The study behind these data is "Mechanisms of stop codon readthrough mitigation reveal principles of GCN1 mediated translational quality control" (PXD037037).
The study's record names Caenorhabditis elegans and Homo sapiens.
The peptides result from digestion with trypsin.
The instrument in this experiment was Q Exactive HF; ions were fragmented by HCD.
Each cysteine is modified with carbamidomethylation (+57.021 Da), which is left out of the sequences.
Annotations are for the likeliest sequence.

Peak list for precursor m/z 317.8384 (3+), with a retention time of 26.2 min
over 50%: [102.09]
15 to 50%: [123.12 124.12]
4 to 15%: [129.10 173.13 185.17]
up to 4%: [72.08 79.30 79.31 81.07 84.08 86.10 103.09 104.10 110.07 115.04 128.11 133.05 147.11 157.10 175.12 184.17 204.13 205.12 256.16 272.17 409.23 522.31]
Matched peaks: y1 +R 175.12; y2 +P 272.17; y3 +H 409.23; y3++ 205.12; y4 +L 522.31; b2 +GV 157.10; a2 129.10; imm. V 72.08; imm. L/I 86.10; imm. H 110.07
Best hit: GVASDLHPR
Assignment confidence: probable, 90%
Runners-up: -
Molecular formula: C40H66N14O13 | Calculated monoisotopic mass: 950.4934 Da | Precursor mass error: -0.0 ppm | Source protein: 2-hydroxyacyl-CoA lyase (hacl-1, Q17474) | Taxon: Caenorhabditis elegans | Observed mass: 950.493 Da | Order taken from the database: G1-V2, A3-D5